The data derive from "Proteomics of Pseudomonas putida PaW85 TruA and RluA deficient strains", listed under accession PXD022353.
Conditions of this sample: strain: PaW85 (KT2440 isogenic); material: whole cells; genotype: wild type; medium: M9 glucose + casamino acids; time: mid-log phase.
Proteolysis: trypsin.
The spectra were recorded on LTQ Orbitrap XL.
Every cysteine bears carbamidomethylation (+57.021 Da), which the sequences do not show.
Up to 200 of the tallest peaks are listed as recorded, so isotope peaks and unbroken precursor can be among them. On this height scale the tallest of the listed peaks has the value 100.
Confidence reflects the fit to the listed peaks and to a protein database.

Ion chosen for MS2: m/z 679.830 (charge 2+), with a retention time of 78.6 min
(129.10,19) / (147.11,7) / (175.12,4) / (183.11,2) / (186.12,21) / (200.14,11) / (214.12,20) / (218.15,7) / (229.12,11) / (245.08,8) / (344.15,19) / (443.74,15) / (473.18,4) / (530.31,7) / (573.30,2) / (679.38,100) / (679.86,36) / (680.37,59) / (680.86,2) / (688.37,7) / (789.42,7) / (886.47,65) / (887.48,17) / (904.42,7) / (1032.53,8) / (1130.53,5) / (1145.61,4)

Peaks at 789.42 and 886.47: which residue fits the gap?
Gap 97.05: proline (P), residue mass 97.05.

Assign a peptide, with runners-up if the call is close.
LDDEPTSALQNR
Est. probability: 85%
Alternative assignments: LDDEPTTAVQNR 10%

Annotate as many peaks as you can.
y1 (175.12), b2 (229.12), internal DE (245.08), b3 (344.15), y8²⁺ (443.74), b4 (473.18), y4 (530.31), y6 (688.37), y7 (789.42), y8 (886.47), y8+i (887.48), y10 (1130.53)

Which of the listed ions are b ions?
b2, b3 and b4.

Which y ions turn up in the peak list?
y1, y4, y6, y7, y8 and y10.

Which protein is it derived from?
TonB-dependent receptor (PP_4171, Q88FC7), residues 678 to 689.